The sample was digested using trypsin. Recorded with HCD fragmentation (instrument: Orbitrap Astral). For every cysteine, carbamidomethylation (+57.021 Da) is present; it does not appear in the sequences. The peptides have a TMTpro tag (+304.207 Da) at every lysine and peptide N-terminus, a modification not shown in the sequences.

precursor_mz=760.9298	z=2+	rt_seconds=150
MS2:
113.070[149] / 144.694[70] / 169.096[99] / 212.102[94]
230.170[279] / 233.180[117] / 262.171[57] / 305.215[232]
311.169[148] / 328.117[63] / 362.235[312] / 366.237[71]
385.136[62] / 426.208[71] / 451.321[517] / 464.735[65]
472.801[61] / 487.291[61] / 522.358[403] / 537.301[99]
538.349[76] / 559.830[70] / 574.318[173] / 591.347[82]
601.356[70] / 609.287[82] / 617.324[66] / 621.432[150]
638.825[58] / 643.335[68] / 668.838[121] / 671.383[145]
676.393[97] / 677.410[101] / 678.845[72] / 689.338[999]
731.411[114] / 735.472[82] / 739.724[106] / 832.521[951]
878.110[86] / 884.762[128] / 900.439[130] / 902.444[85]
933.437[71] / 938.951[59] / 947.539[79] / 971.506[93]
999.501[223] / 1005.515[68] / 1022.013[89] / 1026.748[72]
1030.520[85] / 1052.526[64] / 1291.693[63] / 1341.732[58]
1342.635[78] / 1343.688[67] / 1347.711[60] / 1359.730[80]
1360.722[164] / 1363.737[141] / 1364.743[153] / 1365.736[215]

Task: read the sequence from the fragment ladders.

Precursor: m/z 760.9298; charge: 2+; neutral mass: 1519.845 Da.

y ladder (C-terminus first), start = water + proton (19.018):
y1 451.321: +432.303 = K(+304.21)
y2 522.358: +71.037 = A
y3 621.432: +99.074 = V
y4 735.472: +114.040 = N
y5 832.521: +97.049 = P
y6 947.539: +115.018 = D
The last y ion falls 573.31 short of MH+, which corresponds to an unresolved gap

b ladder from the N-terminus, baseline proton = 1.007:
b1 362.235: +361.228 = G with the terminal +304.21
b3 574.318: +212.083 = a gap consistent with D + P
b4 689.338: +115.020 = D
b6 900.439: +211.101 = a gap consistent with N + P
b7 999.501: +99.062 = V
How far from the last b ion to MH+ minus water? 503.34 = a gap consistent with A + K(+304.21)

Together the steps give G<212.083>DPNVAK, with each open stretch written as its mass.

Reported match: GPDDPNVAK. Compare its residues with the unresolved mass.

- PD: calculated 212.080, observed 212.083
Total: 1519.849 Da calculated, 1519.845 Da from the precursor.

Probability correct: 99%
Identified fragments: 689.338 (b4); 832.521 (y5); 451.321 (y1); 522.358 (y2); 362.235 (b1); 305.215 (intact tag); 999.501 (b7); 574.318 (b3); 621.432 (y3); 311.169 (int PNV); 900.439 (b6); 212.102 (int PN); 971.506 (a7); 735.472 (y4); 947.539 (y6); 1052.526 (b8-H2O); 328.117 (int PDD)